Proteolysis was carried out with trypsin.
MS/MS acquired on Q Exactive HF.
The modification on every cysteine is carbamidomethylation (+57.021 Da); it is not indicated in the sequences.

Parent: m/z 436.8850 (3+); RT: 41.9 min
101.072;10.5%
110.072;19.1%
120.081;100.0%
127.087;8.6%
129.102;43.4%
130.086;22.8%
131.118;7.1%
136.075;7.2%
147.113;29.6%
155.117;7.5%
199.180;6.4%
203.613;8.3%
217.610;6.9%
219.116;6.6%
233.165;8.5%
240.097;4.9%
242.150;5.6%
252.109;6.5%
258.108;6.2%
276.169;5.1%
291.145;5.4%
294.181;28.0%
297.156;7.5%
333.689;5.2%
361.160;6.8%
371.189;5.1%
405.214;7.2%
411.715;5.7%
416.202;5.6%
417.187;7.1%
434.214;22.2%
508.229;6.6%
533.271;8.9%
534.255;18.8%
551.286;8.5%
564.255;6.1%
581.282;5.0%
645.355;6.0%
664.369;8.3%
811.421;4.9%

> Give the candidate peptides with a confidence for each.
M(+15.99)VNHFIQEFK
ID confidence: 99%

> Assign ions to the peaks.
m/z 147.113: y1
m/z 294.181: y2
m/z 551.286: y4
m/z 664.369: y5
m/z 811.421: y6
m/z 361.160: b3
m/z 508.229: b8(2+)
m/z 129.102: y1-18
m/z 130.086: y1-17
m/z 276.169: y2-18
m/z 405.214: y3-18
m/z 533.271: y4-18
m/z 534.255: y4-17
m/z 297.156: b3-64
m/z 434.214: b4-64
m/z 581.282: b5-64
m/z 219.116: a2
m/z 240.097: int(QE-18)
m/z 242.150: int(IQ)
m/z 252.109: int(NH)
m/z 258.108: int(QE)
m/z 101.072: imm. Q
m/z 110.072: imm. H
m/z 120.081: imm. F

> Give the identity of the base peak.
m/z 120.081 is due to imm. F, that is, the immonium ion of phenylalanine.

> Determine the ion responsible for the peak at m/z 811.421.
m/z 811.421: y6, the last 6 residues (FIQEFK), charge 1+.